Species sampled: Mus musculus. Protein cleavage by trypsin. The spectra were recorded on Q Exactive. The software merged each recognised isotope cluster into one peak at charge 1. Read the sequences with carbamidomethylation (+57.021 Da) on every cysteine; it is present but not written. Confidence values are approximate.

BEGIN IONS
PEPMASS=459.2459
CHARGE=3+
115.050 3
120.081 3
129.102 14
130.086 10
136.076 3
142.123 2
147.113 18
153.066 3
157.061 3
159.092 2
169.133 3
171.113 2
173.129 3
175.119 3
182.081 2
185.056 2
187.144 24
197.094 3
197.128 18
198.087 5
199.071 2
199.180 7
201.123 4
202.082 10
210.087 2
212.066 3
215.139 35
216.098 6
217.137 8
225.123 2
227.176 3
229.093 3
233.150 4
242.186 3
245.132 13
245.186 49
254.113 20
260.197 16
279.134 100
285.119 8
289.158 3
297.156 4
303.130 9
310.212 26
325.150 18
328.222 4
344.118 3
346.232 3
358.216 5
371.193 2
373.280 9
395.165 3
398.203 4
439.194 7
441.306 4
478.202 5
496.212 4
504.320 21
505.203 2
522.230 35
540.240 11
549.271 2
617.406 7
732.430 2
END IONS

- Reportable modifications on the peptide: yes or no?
  No, none to report.

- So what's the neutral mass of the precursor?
  Mass (neutral) 1374.716 Da, computed as (m/z − 1.00728) × 3.

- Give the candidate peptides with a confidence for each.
  - SNTLNNDIMLIK (0.99)

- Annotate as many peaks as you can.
  129.10 y(1)-H2O; 130.09 y(1)-NH3; 147.11 y(1); 185.06 b(2)-NH3; 187.14 y(3)++; 202.08 b(2); 242.19 y(2)-H2O; 260.20 y(2); 285.12 b(3)-H2O; 303.13 b(3); 344.12 int NND; 358.22 int IML; 373.28 y(3); 398.20 b(4)-H2O; 504.32 y(4); 617.41 y(5); 732.43 y(6)